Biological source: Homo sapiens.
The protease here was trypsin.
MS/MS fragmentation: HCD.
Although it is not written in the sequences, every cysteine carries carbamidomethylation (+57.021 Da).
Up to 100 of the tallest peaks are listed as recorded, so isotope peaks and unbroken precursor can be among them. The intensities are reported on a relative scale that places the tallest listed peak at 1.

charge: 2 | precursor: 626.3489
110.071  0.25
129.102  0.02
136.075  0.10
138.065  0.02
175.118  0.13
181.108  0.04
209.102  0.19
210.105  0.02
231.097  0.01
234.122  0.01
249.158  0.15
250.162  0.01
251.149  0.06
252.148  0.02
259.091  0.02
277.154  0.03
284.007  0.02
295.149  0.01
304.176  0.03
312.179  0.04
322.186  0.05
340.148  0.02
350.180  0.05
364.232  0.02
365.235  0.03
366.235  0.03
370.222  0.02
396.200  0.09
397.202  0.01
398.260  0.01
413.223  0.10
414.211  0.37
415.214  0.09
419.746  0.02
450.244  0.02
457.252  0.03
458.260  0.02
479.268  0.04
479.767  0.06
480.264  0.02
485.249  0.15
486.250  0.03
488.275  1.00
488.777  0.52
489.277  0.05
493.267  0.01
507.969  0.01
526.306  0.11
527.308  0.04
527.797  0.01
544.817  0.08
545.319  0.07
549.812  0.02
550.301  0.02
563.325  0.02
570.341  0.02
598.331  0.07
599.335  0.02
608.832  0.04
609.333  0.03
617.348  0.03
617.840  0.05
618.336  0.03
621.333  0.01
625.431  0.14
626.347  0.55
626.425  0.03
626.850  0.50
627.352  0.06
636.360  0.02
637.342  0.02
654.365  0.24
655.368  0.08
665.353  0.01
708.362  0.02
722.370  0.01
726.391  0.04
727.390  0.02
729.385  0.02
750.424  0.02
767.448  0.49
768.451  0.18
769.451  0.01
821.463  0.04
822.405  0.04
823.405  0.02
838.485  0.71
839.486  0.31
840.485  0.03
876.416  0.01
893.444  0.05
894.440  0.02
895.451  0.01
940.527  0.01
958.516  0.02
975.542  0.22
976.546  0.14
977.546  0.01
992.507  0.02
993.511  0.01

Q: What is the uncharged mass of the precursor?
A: The expression (m/z − 1.00728) × 2 evaluates to 1250.683 Da.

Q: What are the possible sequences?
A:
- YLHALQITHR (secure)

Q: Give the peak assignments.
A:
imm H 110.07
imm Y 136.08
y1 175.12
HA-CO internal 181.11
HA internal 209.10
HA internal+i 210.11
a2 249.16
a2+i 250.16
LH internal 251.15
b2 277.15
y2-NH3 295.15
y2 312.18
LHA internal 322.19
b3-H2O 396.20
b3-H2O+i 397.20
y3 413.22
b3 414.21
b3+i 415.21
y7(2+) 419.75
HALQ internal 450.24
a4 457.25
a4+i 458.26
y8-H2O(2+) 479.27
y8-NH3(2+) 479.77
y8-NH3(2+)+i 480.26
b4 485.25
b4+i 486.25
y8(2+) 488.28
y8(2+)+i 488.78
y8(2+)+2i 489.28
y4 526.31
y4+i 527.31
y9(2+) 544.82
y9(2+)+i 545.32
a5 570.34
b5 598.33
b5+i 599.34
precursor-H2O(2+) 617.35
precursor-NH3(2+) 617.84
precursor-NH3(2+)+i 618.34
precursor(2+) 626.35
precursor(2+)+i 626.85
precursor(2+)+2i 627.35
y5-H2O 636.36
y5-NH3 637.34
y5 654.37
y5+i 655.37
b6 726.39
b6+i 727.39
y6-NH3 750.42
y6 767.45
y6+i 768.45
y6+2i 769.45
b7-H2O 821.46
y7 838.49
y7+i 839.49
y7+2i 840.49
b8 940.53
y8-NH3 958.52
y8 975.54
y8+i 976.55
y8+2i 977.55